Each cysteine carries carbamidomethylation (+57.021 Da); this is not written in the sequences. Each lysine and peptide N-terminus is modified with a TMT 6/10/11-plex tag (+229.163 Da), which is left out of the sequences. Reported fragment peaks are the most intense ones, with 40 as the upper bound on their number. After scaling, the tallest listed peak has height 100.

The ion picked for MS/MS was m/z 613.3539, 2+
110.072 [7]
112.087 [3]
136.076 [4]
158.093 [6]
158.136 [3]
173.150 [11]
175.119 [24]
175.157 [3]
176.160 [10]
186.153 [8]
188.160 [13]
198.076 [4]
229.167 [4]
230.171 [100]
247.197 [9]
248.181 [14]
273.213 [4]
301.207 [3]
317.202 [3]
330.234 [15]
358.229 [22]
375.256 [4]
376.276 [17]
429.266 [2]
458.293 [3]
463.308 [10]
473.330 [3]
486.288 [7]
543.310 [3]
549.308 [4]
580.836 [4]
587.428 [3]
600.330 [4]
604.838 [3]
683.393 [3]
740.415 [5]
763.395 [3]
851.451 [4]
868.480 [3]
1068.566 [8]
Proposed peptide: QQGGYSK (0.99)
Modified residues: only the fixed ones
Formula: C48[13C]8H90N12[15N]2O16
Theoretical neutral mass: 1224.6868 Da
Error: +5.2 ppm
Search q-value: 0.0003
Measured neutral mass: 1224.693 Da
Residues the ladder does not order: none
Fragment ions:
m/z 136.076: Imm-Y
m/z 230.171: cleaved tag
m/z 330.234: a1
m/z 358.229: b1
m/z 376.276: y1
m/z 458.293: a2
m/z 463.308: y2
m/z 486.288: b2
m/z 543.310: b3
m/z 600.330: b4
m/z 604.838: precursor-NH3^2
m/z 683.393: y4
m/z 740.415: y5
m/z 763.395: b5
m/z 851.451: y6-NH3
m/z 868.480: y6

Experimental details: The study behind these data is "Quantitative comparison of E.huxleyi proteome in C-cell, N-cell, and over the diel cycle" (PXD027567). The material is from Emiliania huxleyi. The digestion used trypsin. Instrument: Q Exactive HF (fragmentation by HCD).